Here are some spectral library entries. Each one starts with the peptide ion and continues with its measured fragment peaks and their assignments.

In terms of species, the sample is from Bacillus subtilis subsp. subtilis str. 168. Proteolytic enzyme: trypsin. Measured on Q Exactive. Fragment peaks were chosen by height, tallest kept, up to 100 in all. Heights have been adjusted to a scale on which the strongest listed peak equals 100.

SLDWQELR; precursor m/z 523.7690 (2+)
101.0713 3 immonium Q
104.0533 10
104.5929 3
108.2263 3
110.0712 9
115.0217 13
120.0810 11
129.1025 25
130.0863 6
136.0759 13
143.1190 3
144.0813 4
147.1137 6
157.0984 5
159.0115 28
159.0923 8 immonium W
171.1126 3
173.1290 100 a2
175.1199 33 y1
185.0920 4
187.1451 6
197.1298 4
199.1808 5
201.1237 19 b2
201.1436 2
212.0407 6
212.0636 6
215.1398 6
233.0942 10
242.0849 5
244.1683 8
261.3264 3
271.1781 6 y2-NH3
274.1884 6
277.2874 3
288.2038 11 y2
301.0613 11
316.1501 9 b3
387.2713 4
417.2455 8 y3
473.7542 4
500.3541 11
538.7314 4
545.3046 11 y4
547.1945 5
628.4538 4
644.3758 10
647.3492 5
724.7509 4
731.3824 23 y5
757.4753 4
786.4470 17
846.4132 48 y6
888.5338 21
915.5002 9
1081.7526 4
Probability: 0.99

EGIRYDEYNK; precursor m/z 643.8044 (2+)
101.7426 2
102.0554 5 a1
102.1350 3
109.0553 2
113.2147 3
128.8534 3
129.1024 100 y1-H2O
130.0864 29 y1-NH3
136.0757 54 immonium Y
147.1128 35 y1
175.1193 3
209.0923 8
210.5238 13
210.5497 4
226.1185 27
244.1302 14 y2-NH3
254.1478 3
261.1562 23 y2
288.2007 4
424.2224 7 y3
438.2435 5 b4-H2O
456.2536 3 b4
500.1930 3
716.3384 8 b6-H2O
734.3473 28 b6
831.3361 4 y6
845.3734 6 b7-H2O
863.3864 42 b7
998.4510 10 a8
1026.4587 24 b8
1112.4987 3 a9
1140.4893 14 b9
1141.4766 24
Probability: 0.99